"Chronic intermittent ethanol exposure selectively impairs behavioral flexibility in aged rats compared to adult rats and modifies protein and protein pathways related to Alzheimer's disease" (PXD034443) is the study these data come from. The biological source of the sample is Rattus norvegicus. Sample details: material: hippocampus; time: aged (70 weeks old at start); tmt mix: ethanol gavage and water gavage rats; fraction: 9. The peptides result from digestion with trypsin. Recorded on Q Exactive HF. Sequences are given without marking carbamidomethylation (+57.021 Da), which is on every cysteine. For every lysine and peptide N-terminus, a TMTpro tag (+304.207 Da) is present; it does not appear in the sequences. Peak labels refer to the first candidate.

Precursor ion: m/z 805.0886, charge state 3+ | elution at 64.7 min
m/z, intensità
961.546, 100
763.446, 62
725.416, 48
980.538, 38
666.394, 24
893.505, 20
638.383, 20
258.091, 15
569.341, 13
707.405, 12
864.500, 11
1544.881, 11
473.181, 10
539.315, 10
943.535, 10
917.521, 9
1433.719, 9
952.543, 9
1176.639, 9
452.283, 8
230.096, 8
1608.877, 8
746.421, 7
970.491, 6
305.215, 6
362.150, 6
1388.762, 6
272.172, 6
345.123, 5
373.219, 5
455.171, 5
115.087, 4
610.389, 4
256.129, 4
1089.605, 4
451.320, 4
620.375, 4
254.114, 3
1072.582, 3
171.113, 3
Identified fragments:
* 230.096 = int. PC-CO
* 256.129 = int. SPA
* 258.091 = int. PC
* 272.172 = y2+
* 305.215 = tag ion
* 345.123 = int. SPC
* 373.219 = y3+
* 452.283 = b1+
* 473.181 = int. PCSQ
* 539.315 = b2+
* 569.341 = y5+
* 610.389 = a3+
* 620.375 = b3-H2O+
* 638.383 = b3+
* 666.394 = y6+
* 707.405 = b4-H2O+
* 725.416 = b4+
* 746.421 = y7-NH3+
* 763.446 = y7+
* 864.500 = y8+
* 893.505 = b6+
* 943.535 = y9-H2O+
* 952.543 = a7+
* 961.546 = y9+
* 980.538 = b7+
* 1072.582 = y10-NH3+
* 1089.605 = y10+
* 1176.639 = y11+
* 1433.719 = y13+
Rank 1: FSVSPASPCSQPTPPPVTPR
Match probability: 99%
Modifications: only the fixed ones
Molecular formula: C101[13C]7H170N26[15N]2O32S
Error: +0.3 ppm
Explained intensity: 88%
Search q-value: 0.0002
Taxon: Rattus norvegicus
Precursor neutral mass: 2412.244 Da
Order not shown by the fragments: P5-A6, P8-C9, P16-V17, P19-R20